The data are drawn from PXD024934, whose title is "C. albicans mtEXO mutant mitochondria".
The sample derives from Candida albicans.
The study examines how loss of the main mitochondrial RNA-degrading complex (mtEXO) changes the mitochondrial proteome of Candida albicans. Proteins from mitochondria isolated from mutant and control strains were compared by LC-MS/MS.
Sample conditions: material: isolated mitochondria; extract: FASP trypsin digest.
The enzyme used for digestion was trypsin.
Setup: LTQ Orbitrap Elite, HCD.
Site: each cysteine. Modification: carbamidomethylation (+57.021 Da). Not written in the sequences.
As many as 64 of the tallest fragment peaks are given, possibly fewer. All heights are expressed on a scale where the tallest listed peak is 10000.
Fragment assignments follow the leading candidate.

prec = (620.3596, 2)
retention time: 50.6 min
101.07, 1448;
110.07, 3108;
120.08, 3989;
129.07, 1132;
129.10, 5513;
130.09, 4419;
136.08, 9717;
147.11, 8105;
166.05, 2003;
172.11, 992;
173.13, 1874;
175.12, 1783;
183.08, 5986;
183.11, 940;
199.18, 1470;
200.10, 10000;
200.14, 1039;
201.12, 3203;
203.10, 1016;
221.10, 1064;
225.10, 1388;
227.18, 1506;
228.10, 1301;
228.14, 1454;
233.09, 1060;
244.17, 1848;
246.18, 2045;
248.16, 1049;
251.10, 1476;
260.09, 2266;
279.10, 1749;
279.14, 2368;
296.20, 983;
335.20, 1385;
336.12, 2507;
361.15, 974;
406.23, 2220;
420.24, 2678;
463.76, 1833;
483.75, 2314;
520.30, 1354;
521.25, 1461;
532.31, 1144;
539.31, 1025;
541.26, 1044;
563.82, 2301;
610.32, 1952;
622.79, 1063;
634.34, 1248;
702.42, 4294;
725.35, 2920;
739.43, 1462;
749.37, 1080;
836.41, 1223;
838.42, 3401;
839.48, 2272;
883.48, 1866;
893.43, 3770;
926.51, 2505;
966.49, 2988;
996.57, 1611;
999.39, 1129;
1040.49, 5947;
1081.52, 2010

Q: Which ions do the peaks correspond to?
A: {"147.11": "y1", "246.18": "y2", "532.31": "y5", "702.42": "y7", "839.48": "y8", "420.24": "y8 2+", "926.51": "y9", "463.76": "y9 2+", "520.30": "y10 2+", "563.82": "y11 2+", "201.12": "b2", "129.10": "y1-H2O", "130.09": "y1-NH3", "183.11": "b2-H2O", "296.20": "b3-H2O", "173.13": "a2", "101.07": "imm Q", "110.07": "imm H"}

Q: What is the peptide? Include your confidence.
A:
- LSISHGLAQSVK (prob. 99%)

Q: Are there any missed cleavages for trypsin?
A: Zero missed sites.

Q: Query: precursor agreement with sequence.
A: The mass error is +5.1 ppm, as the calculated m/z is 620.3564.

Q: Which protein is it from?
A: DUF155 domain-containing protein (CAALFM_C301190CA, A0A1D8PJ57), residues 323 to 334.